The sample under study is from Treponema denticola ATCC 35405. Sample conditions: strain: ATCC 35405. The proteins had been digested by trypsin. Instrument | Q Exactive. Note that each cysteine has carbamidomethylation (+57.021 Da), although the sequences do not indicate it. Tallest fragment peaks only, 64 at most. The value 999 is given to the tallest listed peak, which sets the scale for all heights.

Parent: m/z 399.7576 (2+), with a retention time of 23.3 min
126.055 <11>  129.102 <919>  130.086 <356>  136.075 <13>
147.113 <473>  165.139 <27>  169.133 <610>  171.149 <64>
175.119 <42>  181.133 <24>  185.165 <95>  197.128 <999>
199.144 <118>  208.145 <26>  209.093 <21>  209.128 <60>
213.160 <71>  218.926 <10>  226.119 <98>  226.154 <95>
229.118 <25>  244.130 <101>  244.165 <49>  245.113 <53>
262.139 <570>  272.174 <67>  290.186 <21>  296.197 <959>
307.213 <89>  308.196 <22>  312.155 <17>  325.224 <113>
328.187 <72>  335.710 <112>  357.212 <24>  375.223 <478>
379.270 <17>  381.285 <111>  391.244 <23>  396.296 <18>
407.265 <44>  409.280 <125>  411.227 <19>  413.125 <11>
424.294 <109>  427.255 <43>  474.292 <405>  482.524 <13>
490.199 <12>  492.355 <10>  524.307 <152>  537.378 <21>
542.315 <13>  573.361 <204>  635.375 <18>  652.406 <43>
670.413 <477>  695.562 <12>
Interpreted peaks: 147.113 y1, 262.139 y2, 375.223 y3, 474.292 y4, 573.361 y5, 670.413 y6, 335.710 y6++, 226.154 b2, 325.224 b3, 424.294 b4, 537.378 b5, 652.406 b6, 129.102 y1-H2O, 130.086 y1-NH3, 244.130 y2-H2O, 245.113 y2-NH3, 357.212 y3-H2O, 208.145 b2-H2O, 209.128 b2-NH3, 307.213 b3-H2O, 308.196 b3-NH3, 407.265 b4-NH3, 635.375 b6-NH3, 396.296 a4, 391.244 prec-NH3++, 169.133 int PV-CO, 171.149 int VV-CO, 185.165 int VI-CO, 197.128 int PV, 199.144 int VV, 213.160 int VI, 229.118 int ID, 296.197 int PVV, 328.187 int VID, 409.280 int PVVI, 427.255 int VVID, 524.307 int PVVID
Best candidate: KPVVIDK
Estimated confidence: 0.99
Formula: C37H67N9O10
Calculated monoisotopic mass: 797.5011 Da
Bonds covered: 6 of 6
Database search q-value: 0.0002
Protein: L-gulonate 3-dehydrogenase (TDE_0610, Q73Q34)
Protein positions: 180-186
Taxon: Treponema denticola
Order taken from the database: none